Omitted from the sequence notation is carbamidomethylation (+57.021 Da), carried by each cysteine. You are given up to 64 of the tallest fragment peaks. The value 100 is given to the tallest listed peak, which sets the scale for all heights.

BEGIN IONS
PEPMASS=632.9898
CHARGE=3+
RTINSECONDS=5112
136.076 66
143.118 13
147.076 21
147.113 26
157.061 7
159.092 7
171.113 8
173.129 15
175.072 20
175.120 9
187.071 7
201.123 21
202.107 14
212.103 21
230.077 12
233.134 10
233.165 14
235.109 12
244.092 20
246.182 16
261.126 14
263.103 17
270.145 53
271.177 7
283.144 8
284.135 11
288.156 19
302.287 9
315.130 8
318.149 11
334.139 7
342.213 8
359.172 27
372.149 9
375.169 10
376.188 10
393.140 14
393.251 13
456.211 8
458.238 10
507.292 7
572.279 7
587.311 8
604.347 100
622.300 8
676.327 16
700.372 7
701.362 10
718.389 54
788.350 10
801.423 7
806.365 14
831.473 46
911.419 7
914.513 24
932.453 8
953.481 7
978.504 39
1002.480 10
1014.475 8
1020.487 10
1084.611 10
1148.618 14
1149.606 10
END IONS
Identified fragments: y1 147.11, y2 246.18, y3 393.25, y4 507.29, y5 604.35, y6 718.39, y7 831.47, y8 978.50, y10 1148.62, b2 175.07, b3 288.16, b9 806.37, y6-NH3 701.36, y8-CH4SO 914.51, y10-CH4SO 1084.61, b2-H2O 157.06, b3-H2O 270.15, a2 147.08, int. GI-CO 143.12, int. GI 171.11, int. SI-CO 173.13, int. DA 187.07, int. SI 201.12, int. NP 212.10, int. IM(+15.99)-CO 233.13, int. FD-CO 235.11, int. DAG 244.09, int. IM(+15.99) 261.13, int. FD 263.10, int. DAGA 315.13, int. GIM(+15.99) 318.15, int. FDA 334.14, int. PNF 359.17, int. M(+15.99)LN 375.17, int. IFD 376.19, int. PNFV 458.24
What it could be:
  SSIFDAGAGIM(+15.99)LNPNFVK (0.99)
Elemental formula: C85H133N21O26S; Calculated monoisotopic mass: 1895.9451 Da; Explained intensity: 70%; Bonds covered: 12 of 17; Protein match: Glyceraldehyde-3-phosphate dehydrogenase (GAP, D7FSU9); Protein positions: 335-352; Order taken from the database: F4-A8

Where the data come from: This one is from Ectocarpus siliculosus. Recorded for this sample: strain: Ec32; material: histones from isolated nuclei; extract: acid-extracted histones, SDS-PAGE gel band, protease digest. Digested with trypsin. Mass spectrometer: Q Exactive HF-X. Fragmentation method: HCD.